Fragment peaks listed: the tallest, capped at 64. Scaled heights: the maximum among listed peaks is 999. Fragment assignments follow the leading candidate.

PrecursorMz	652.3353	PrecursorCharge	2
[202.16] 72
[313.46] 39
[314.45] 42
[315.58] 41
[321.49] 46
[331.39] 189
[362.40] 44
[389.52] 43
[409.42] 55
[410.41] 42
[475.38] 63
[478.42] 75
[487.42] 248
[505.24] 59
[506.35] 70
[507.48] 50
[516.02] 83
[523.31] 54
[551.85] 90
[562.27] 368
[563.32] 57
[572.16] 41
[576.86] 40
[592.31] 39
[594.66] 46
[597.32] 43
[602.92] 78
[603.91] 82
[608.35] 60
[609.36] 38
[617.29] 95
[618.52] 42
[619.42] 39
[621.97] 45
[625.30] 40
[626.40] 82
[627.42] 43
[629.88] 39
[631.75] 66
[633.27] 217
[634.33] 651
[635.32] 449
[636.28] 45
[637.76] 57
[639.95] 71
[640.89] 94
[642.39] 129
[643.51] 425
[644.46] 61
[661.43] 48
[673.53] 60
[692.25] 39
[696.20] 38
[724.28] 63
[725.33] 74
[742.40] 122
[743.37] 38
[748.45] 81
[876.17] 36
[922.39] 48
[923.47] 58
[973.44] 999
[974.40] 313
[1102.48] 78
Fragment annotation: 362.40 -> y3, 475.38 -> y4, 562.27 -> y5, 661.43 -> y6, 748.45 -> y7, 973.44 -> y9, 487.42 -> y9(2+), 1102.48 -> y10, 551.85 -> y10(2+), 202.16 -> b2, 742.40 -> b7, 625.30 -> b6-H2O, 626.40 -> b6-NH3, 724.28 -> b7-H2O, 725.33 -> b7-NH3, 331.39 -> y6(2+) or b3, 643.51 -> prec-H2O(2+), 563.32 -> y5 13C, 627.42 -> b6-NH3 13C, 743.37 -> b7 13C, 974.40 -> y9 13C
Matches:
- NSEPQSVSLTNK [fairly confident]
Modifications: none; Calculated mass: 1302.6416 Da; Error: +11.1 ppm; Order not fixed by the main ion series: N1-S2, P4-Q5, T10-K12

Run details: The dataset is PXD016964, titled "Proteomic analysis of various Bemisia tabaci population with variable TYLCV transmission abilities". Organism: Bemisia tabaci. The protease used was trypsin. MS instrument: LTQ Orbitrap Velos. Low-resolution MS/MS; allow 0.5 m/z on fragment masses.